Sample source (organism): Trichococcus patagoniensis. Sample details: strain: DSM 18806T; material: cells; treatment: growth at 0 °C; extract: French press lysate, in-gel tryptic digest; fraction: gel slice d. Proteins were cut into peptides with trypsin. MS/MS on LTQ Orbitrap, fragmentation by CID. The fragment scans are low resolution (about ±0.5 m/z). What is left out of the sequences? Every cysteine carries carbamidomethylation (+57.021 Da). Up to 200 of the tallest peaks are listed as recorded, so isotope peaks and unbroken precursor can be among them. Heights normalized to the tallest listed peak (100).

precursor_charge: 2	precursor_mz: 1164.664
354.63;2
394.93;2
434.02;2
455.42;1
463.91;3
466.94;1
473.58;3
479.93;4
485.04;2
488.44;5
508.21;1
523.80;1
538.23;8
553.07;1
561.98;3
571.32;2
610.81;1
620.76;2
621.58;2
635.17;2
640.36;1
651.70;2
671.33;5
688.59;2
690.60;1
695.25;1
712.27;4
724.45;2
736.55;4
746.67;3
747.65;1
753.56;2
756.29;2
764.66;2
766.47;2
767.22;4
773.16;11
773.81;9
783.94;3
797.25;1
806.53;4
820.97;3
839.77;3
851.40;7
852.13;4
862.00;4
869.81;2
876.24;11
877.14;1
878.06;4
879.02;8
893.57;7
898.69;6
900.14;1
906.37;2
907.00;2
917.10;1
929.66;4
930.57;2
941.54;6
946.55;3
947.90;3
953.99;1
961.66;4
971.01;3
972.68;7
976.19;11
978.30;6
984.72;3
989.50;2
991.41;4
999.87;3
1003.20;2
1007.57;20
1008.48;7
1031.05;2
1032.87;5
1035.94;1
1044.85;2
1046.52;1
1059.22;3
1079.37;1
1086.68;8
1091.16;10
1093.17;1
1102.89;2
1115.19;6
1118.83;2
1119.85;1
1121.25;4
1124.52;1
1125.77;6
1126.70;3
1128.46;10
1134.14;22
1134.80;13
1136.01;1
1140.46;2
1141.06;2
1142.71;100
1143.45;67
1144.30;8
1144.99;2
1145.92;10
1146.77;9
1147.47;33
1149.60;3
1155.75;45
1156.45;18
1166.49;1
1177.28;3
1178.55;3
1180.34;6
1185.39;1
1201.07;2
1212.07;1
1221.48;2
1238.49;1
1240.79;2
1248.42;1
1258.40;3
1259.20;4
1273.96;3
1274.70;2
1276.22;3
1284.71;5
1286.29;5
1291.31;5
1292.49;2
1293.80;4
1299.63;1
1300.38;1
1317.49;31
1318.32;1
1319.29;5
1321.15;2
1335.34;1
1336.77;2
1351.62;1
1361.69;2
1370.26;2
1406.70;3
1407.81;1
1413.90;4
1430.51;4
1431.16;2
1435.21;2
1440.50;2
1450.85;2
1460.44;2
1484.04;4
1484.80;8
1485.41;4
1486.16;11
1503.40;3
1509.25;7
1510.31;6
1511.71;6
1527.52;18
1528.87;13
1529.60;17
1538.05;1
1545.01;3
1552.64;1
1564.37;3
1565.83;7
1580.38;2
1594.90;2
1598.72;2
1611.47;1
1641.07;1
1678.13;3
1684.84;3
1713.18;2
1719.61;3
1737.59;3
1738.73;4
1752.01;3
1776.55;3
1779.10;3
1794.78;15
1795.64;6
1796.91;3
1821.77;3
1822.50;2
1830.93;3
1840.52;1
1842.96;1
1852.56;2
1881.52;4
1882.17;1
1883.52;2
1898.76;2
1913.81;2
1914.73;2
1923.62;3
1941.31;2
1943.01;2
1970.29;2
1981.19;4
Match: TGATVSGPIPLPTERSLYTVIR
Probability: 90%
Chemical formula: C104H174N28O32
Theoretical neutral mass: 2327.2849 Da
Bond coverage: 5 of 21
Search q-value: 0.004
Protein: Small ribosomal subunit protein uS10 (rpsJ, A0A2T5IPA1)
Location: 32-53
Protein's organism: Trichococcus patagoniensis
Precursor neutral mass: 2327.313 Da
Matched peaks:
488.44 y4
851.40 y7
1007.57 y8
1545.01 y13
773.16 y13++
671.33 b8
1981.19 y18-NH3
1155.75 precursor-H2O++
1156.45 precursor-NH3++
1008.48 y8 isotope